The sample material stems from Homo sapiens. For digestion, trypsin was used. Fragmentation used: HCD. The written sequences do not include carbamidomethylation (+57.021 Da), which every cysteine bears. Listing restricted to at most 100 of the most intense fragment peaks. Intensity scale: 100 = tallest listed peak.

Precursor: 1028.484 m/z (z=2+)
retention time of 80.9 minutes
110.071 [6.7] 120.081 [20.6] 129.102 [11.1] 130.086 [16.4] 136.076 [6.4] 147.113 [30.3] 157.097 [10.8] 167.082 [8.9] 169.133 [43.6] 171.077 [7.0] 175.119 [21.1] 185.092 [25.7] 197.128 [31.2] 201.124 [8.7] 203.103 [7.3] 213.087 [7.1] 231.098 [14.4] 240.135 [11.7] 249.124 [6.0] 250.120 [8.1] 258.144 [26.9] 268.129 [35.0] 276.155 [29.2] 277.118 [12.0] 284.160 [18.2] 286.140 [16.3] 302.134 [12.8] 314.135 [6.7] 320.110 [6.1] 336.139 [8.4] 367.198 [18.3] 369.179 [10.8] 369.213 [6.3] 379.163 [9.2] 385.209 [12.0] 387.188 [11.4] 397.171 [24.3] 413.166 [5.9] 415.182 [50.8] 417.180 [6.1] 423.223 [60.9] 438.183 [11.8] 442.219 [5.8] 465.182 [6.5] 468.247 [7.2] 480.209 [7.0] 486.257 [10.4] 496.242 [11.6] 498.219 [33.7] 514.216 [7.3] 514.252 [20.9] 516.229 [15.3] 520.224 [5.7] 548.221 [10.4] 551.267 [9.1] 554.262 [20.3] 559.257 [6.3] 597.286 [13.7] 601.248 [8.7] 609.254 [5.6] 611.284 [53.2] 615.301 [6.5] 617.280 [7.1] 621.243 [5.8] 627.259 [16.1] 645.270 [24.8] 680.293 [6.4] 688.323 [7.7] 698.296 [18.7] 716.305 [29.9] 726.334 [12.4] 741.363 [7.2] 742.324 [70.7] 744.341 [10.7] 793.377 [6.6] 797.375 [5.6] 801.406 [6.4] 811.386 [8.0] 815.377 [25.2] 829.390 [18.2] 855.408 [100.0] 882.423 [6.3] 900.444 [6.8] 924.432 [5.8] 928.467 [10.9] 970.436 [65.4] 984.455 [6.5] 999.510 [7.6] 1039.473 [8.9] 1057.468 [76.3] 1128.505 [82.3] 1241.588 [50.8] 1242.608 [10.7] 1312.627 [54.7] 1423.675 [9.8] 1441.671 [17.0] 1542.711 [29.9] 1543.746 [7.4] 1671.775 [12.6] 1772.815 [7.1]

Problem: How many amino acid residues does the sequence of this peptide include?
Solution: Residue count: 19.

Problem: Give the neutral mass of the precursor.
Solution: Neutral mass: 2054.953 Da; formula: (m/z − 1.00728) × 2.

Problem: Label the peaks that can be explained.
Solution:
147.113,y1
276.155,y2
423.223,y3
554.262,y4
611.284,y5
742.324,y6
855.408,y7
970.436,y8
1057.468,y9
1128.505,y10
1241.588,y11
1312.627,y12
1441.671,y13
1542.711,y14
1671.775,y15
1772.815,y16
197.128,b2
284.160,b3
385.209,b4
514.252,b5
615.301,b6
744.341,b7
815.377,b8
928.467,b9
999.510,b10
129.102,y1-H2O
130.086,y1-NH3
258.144,y2-H2O
367.198,b4-H2O
496.242,b5-H2O
597.286,b6-H2O
726.334,b7-H2O
797.375,b8-H2O
169.133,a2
486.257,a5
157.097,int(PS-CO)
167.082,int(PS-H2O)
185.092,int(PS)
203.103,int(TE-CO)
213.087,int(TE-H2O)
231.098,int(TE)
249.124,int(FE-CO)
268.129,int(PST-H2O)
277.118,int(FE)
286.140,int(PST)
302.134,int(TEA)
320.110,int(MGM)
336.139,int(GMF)
387.188,int(LASN[Deamidated])
415.182,int(PSTE)
417.180,int(N[Deamidated]LMG)
465.182,int(GMFE)
516.229,int(PSTET)
645.270,int(PSTETE)
120.081,immonium F

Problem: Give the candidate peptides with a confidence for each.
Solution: VPSTETEALASN[Deamidated]LMGMFEK
Probability correct: 99%

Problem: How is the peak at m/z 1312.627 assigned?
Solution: m/z 1312.627 is labelled y12, which refers to the last 12 residues (ALASNLMGMFEK), charge 1+.

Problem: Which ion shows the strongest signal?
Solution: The peak at m/z 855.408 is assigned to y7, which represents the last 7 residues (LMGMFEK), charge 1+.

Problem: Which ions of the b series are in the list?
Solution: b2, b3, b4, b5, b6, b7, b8, b9 and b10.